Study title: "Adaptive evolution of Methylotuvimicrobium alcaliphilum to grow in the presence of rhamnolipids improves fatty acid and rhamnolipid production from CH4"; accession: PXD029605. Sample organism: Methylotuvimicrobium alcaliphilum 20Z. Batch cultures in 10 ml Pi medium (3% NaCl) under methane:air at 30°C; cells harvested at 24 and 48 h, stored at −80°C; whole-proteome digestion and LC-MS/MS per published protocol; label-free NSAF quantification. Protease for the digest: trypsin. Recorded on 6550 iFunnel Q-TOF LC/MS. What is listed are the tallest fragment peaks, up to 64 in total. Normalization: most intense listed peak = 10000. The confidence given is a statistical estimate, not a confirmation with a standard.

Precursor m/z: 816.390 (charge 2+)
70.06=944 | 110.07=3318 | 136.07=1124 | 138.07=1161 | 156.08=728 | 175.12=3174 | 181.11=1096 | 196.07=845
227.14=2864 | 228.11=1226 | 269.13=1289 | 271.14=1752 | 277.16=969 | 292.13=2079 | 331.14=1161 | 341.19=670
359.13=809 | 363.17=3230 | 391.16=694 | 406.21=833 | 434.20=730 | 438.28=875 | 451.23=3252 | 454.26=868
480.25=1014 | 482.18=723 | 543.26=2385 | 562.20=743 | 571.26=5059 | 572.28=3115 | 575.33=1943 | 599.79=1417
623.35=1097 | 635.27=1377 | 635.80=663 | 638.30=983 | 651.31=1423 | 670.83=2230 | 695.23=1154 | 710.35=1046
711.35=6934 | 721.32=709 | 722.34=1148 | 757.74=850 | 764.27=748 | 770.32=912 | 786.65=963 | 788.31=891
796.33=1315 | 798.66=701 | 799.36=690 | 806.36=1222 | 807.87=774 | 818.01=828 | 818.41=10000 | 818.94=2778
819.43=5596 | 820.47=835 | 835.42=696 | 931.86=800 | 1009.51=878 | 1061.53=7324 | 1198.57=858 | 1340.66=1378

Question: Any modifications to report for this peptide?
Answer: No modification to report.

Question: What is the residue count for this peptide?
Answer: Residue count: 14.

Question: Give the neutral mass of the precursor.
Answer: From (m/z − 1.00728) × 2 we get 1630.765 Da.

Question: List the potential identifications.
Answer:
  YQAAHPELAAEFER - confident

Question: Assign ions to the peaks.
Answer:
818.41 → y7-NH3
1061.53 → y9
571.26 → b5
110.07 → H immonium
451.23 → y3
363.17 → b3
175.12 → y1
543.26 → a5
670.83 → y12(2+)
292.13 → b2
271.14 → internal QAA
651.31 → y5
599.79 → y10(2+)
1340.66 → y12
722.34 → y6
136.07 → Y immonium
70.06 → P immonium
1198.57 → y10
406.21 → a4
807.87 → p-NH3(2+)
434.20 → b4
835.42 → y7